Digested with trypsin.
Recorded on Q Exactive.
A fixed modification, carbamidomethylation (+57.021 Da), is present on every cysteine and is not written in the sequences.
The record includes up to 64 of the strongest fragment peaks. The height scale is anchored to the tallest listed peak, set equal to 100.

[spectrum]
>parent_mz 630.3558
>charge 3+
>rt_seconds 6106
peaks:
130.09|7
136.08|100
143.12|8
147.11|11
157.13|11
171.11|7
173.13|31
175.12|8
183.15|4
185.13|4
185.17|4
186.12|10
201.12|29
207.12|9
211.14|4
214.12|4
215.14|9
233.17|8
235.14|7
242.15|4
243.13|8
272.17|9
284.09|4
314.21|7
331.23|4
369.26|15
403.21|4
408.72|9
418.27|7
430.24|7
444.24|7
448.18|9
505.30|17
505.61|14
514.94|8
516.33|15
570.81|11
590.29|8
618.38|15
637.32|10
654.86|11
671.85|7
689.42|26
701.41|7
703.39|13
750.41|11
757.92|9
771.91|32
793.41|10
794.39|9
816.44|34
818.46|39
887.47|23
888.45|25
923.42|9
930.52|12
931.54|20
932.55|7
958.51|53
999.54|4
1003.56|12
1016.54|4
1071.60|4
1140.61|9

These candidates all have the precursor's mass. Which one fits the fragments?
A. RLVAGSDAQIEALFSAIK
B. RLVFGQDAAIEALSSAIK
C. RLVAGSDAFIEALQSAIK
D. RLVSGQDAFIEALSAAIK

Answer: B

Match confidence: very high, 99%
Matched peaks:
m/z 147.11: y1+ +K
m/z 331.23: y3+ +AI
m/z 418.27: y4+ +S
m/z 505.30: y5+ +S
m/z 618.38: y6+ +L
m/z 689.42: y7+ +A
m/z 818.46: y8+ +E
m/z 931.54: y9+ +I
m/z 369.26: b3+ +RLV
m/z 516.33: b4+ +F
m/z 701.41: b6+ +GQ
m/z 816.44: b7+ +D
m/z 408.72: b7++
m/z 887.47: b8+ +A
m/z 444.24: b8++
m/z 958.51: b9+ +A
m/z 1071.60: b10+ +I
m/z 130.09: y1-NH3+
m/z 314.21: y3-NH3+
m/z 201.12: y4-NH3++
m/z 930.52: a9+
m/z 157.13: internal AI-CO
m/z 185.13: internal AI
m/z 215.14: internal IE-CO
m/z 243.13: internal IE
m/z 448.18: internal FGQD